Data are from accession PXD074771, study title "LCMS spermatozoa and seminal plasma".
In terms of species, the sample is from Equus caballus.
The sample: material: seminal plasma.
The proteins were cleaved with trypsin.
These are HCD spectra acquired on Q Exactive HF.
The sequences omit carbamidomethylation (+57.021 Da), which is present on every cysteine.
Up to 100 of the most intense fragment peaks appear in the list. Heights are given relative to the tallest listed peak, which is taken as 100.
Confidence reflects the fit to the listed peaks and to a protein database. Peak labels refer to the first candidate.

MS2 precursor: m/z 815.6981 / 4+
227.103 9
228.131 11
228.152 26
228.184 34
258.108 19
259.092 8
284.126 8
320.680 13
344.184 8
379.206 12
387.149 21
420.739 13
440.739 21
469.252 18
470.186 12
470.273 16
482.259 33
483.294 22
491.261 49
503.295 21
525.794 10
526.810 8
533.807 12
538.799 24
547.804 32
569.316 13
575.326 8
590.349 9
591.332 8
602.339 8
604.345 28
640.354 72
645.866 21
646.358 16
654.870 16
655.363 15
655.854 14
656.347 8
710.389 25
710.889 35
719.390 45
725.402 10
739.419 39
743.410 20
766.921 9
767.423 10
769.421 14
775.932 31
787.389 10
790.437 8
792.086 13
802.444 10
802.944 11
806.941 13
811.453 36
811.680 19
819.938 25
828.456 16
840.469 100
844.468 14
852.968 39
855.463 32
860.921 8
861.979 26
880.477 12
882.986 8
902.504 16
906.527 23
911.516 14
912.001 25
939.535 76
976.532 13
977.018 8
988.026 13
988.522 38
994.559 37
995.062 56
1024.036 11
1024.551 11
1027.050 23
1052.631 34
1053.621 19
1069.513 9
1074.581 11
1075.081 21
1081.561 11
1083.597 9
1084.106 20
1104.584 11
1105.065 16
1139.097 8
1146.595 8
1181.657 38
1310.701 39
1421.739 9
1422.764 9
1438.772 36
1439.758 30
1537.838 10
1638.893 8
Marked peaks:
503.295,y_4
640.354,y_5
320.680,y_5++
739.419,y_6
840.469,y_7
420.739,y_7++
939.535,y_8
470.273,y_8++
1052.631,y_9
526.810,y_9++
1181.657,y_10
591.332,y_10++
1310.701,y_11
655.854,y_11++
1438.772,y_12
1537.838,y_13
769.421,y_13++
1638.893,y_14
819.938,y_14++
855.463,y_15++
912.001,y_16++
976.532,y_17++
1027.050,y_18++
1083.597,y_19++
988.522,y_26+++
483.294,b_5
743.410,b_7
880.477,b_8
440.739,b_8++
491.261,b_9++
547.804,b_10++
604.345,b_11++
654.870,b_12++
719.390,b_13++
775.932,b_14++
811.453,b_15++
861.979,b_16++
911.516,b_17++
1104.584,b_20++
1421.739,y_12-NH3
1074.581,y_19-H2O++
1075.081,y_19-NH3++
725.402,b_7-H2O
482.259,b_9-H2O++
538.799,b_10-H2O++
645.866,b_12-H2O++
646.358,b_12-NH3++
710.389,b_13-H2O++
710.889,b_13-NH3++
766.921,b_14-H2O++
767.423,b_14-NH3++
802.444,b_15-H2O++
802.944,b_15-NH3++
852.968,b_16-H2O++
902.504,b_17-H2O++
258.108,int QE
259.092,int EE
344.184,int LTE
387.149,int QEE
1084.106,y_19++ isotope
Best candidate: KPASVPYHTLLTELATVQEEIVTVHNTLR (99%)
Theoretical neutral mass: 3258.7612 Da | Mass error: +0.6 ppm | Protein: Cysteine rich secretory protein 1 (CRISP1, A0A9R1SSQ2) | Location: 86-114 | Protein's organism: Equus caballus | Peptide ends: one end was not made by the enzyme